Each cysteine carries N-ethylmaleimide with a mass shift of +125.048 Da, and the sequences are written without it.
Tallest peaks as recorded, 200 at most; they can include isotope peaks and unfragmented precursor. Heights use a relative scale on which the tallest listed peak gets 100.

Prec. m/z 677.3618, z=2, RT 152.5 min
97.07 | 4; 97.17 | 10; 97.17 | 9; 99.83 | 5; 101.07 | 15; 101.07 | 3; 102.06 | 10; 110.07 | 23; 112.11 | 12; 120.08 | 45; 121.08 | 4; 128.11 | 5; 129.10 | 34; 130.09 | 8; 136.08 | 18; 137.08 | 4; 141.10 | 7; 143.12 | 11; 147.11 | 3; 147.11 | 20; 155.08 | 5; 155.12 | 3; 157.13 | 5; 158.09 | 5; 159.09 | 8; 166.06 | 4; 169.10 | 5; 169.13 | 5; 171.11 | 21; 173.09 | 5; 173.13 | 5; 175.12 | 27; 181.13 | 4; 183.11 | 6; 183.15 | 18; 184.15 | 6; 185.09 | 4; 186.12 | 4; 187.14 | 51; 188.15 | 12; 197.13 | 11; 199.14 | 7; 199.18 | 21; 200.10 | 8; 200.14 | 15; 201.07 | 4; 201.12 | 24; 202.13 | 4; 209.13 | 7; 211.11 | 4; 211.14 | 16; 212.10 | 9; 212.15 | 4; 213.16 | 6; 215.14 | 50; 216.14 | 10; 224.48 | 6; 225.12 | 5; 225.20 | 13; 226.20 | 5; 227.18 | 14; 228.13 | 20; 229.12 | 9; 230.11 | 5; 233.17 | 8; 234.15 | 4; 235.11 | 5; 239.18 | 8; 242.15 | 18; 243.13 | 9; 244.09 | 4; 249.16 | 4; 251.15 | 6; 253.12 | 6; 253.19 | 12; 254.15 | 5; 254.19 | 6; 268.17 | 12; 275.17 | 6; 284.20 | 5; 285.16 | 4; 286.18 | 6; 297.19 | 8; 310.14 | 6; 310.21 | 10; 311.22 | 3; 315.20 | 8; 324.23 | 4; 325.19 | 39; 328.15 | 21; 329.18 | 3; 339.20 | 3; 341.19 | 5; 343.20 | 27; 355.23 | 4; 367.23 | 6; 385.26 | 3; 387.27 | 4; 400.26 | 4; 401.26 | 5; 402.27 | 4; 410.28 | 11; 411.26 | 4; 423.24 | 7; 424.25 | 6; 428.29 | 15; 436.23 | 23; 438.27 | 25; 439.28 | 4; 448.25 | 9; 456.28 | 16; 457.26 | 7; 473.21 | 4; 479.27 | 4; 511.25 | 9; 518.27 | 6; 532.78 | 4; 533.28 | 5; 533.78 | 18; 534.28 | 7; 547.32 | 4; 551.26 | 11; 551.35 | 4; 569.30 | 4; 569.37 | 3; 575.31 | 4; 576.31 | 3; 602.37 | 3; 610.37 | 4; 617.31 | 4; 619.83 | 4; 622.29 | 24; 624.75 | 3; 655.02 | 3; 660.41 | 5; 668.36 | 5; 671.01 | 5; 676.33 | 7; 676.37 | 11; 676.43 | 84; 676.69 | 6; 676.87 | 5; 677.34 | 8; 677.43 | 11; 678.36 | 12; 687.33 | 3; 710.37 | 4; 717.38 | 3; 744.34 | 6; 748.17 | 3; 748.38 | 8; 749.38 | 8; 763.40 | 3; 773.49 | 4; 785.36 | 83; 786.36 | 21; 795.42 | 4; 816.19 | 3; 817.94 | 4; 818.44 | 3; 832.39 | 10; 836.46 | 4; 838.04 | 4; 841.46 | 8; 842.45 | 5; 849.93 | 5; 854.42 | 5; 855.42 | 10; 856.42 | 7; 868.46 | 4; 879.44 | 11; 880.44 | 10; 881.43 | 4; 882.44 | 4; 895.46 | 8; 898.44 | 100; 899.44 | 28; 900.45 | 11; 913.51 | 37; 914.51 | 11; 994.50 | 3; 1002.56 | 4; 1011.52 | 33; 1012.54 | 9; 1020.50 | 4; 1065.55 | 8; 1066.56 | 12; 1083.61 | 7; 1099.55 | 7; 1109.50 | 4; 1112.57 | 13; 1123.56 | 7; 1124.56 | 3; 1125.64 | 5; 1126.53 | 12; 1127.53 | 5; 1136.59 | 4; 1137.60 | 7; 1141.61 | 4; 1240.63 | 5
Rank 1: LGATIIYADFNR
Confidence: confident, 99%
Alternatives: none found
Modifications: none
Error: +0.1 ppm
Backbone bonds with an ion: 11 of 11
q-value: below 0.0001
Measured neutral mass: 1352.709 Da
Explained peaks:
imm F	120.08
imm F M+1	121.08
imm Y	136.08
imm Y M+1	137.08
a2	143.12
y1-NH3	158.09
b2	171.11
y1	175.12
int GAT-H2O	212.10
int GAT	230.11
b3	242.15
int ATI-H2O	268.17
int ATI	286.18
a4	315.20
b4-H2O	325.19
b4	343.20
a5	428.29
y3	436.23
b5-H2O	438.27
b5-H2O M+1	439.28
b5	456.28
y4	551.26
b6-H2O	551.35
b6	569.37
y5	622.29
parent-H2O++	668.36
y6	785.36
y6 M+1	786.36
y7	898.44
y7 M+1	899.44
y7 M+2	900.45
y8-NH3	994.50
y8	1011.52
b10	1065.55
y9	1112.57
y11	1240.63

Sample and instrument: The specimen is from Drosophila melanogaster. Experimental condition: strain: S2R+; material: cells; genotype: control knockdown (lacZ dsRNA). The digest was prepared with trypsin. Fragmentation by HCD; spectra measured on Q Exactive Plus.